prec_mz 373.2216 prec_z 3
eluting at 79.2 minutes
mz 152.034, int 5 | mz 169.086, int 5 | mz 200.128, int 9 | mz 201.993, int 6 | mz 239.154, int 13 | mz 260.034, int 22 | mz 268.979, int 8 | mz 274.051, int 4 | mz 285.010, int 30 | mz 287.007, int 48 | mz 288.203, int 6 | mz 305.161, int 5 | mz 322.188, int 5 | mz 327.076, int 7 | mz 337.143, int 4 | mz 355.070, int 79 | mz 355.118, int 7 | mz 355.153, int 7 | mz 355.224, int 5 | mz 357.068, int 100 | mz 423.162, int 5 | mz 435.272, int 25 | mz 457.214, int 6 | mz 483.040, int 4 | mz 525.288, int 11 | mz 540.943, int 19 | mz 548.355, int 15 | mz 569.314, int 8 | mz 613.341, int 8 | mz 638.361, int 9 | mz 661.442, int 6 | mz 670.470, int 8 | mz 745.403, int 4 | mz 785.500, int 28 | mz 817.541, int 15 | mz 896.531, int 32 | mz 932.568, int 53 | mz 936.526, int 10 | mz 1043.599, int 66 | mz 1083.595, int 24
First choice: GQDRILIRF, probability 99%
Modified residues: none; Formula: C50H84N16O13; Bonds covered: 6 of 8; Order taken from the database: G1-Q2, R8-F9
Ion assignments: {"y2": 322.188, "y3": 435.272, "y4": 548.355, "y5": 661.442, "y6": 817.541, "y7": 932.568, "b4": 457.214, "y2-NH3": 305.161, "y8-NH3": 1043.599}

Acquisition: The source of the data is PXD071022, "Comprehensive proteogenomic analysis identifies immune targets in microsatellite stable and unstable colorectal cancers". Derived from Homo sapiens. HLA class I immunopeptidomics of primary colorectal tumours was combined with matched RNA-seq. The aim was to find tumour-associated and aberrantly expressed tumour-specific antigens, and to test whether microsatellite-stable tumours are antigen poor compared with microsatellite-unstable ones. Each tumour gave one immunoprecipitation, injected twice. Conditions of this sample: material: primary tumor tissue (colon); clinical group: mucinous adenocarcinoma; extract: HLA class I peptides (W6/32 immunoprecipitation). The peptides under study were measured in the absence of a protease digestion step. The instrument in this experiment was Orbitrap Ascend.